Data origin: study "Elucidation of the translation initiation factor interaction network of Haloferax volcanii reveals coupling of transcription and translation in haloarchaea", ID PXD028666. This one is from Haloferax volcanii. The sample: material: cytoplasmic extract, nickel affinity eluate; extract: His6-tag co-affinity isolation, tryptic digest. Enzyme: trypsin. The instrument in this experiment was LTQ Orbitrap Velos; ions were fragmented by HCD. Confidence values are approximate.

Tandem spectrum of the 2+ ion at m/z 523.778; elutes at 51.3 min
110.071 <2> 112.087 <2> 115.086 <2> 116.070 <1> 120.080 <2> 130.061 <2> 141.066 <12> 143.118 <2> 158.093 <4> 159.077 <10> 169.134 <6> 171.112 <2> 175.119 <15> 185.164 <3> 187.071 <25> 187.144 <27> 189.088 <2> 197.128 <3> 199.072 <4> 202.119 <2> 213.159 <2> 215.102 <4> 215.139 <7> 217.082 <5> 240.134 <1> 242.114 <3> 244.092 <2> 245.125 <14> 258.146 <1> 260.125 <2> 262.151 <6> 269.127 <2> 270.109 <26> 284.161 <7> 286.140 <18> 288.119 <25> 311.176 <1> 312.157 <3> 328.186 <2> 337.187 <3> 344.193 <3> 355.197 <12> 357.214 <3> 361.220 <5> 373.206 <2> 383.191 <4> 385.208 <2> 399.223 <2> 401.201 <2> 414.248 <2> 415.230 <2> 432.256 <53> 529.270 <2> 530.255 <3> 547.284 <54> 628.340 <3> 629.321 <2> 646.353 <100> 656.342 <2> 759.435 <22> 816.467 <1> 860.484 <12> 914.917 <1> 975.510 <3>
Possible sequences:
  ADTIVDAVSR, very strong
Modifications: none; Molecular formula: C43H75N13O17; Calculated monoisotopic mass: 1045.5404 Da; Explained intensity: 87%; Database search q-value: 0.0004; Source protein: Large ribosomal subunit protein uL1 (rpl1, P41199); Location: 2-11; Taxon: Haloferax volcanii; Observed mass: 1045.541 Da; Order not fixed by the main ion series: none
Identified fragments:
  175.119 y(1)
  262.151 y(2)
  361.220 y(3)
  432.256 y(4)
  547.284 y(5)
  646.353 y(6)
  759.435 y(7)
  860.484 y(8)
  975.510 y(9)
  187.071 b(2)
  288.119 b(3)
  401.201 b(4)
  158.093 y(1)-NH3
  245.125 y(2)-NH3
  344.193 y(3)-NH3
  414.248 y(4)-H2O
  415.230 y(4)-NH3
  529.270 y(5)-H2O
  530.255 y(5)-NH3
  628.340 y(6)-H2O
  629.321 y(6)-NH3
  270.109 b(3)-H2O
  383.191 b(4)-H2O
  159.077 a(2)
  260.125 a(3)
  373.206 a(4)
  143.118 internal-AV-CO
  171.112 internal-AV
  185.164 internal-IV-CO
  187.144 internal-TI-CO
  189.088 internal-DT-CO
  197.128 internal-TI-H2O
  199.072 internal-DT-H2O
  213.159 internal-IV
  215.102 internal-VD
  215.139 internal-TI
  217.082 internal-DT
  240.134 internal-AVS-H2O
  258.146 internal-AVS
  286.140 internal-VDA
  328.186 internal-IVD
  385.208 internal-VDAV
  399.223 internal-IVDA
  112.087 immonium R-NH3